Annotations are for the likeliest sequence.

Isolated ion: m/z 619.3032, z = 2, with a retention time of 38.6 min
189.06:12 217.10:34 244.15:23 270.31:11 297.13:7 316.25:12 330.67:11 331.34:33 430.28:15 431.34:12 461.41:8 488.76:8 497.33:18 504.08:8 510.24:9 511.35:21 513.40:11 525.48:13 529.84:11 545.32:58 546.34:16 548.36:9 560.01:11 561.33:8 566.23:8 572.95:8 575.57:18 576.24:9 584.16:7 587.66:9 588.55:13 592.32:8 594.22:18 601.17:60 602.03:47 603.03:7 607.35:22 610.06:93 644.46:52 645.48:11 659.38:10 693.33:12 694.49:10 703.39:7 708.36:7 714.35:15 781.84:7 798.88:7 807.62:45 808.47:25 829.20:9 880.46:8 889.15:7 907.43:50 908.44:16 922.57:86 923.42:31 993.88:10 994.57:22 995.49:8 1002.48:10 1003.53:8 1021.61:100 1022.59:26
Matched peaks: none
Matches: no confident match
Measured neutral mass: 1236.592 Da

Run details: The sample originates from Granulicella sp. The study tests how manganese, the trace element that best enhanced growth, changes the cytosolic proteome of two Acidobacteria strains (Granulicella sp. 5B5 and WH15) isolated from decaying wood. Cultures grown in PSYL5 medium with MnCl2 or without trace elements were harvested at day 4 in triplicate, and protein lanes were cut into gel slices for LC-MS/MS. Proteolysis: trypsin. Acquisition: CID on LTQ Orbitrap Velos. Expect fragment mass errors of up to 0.5 m/z.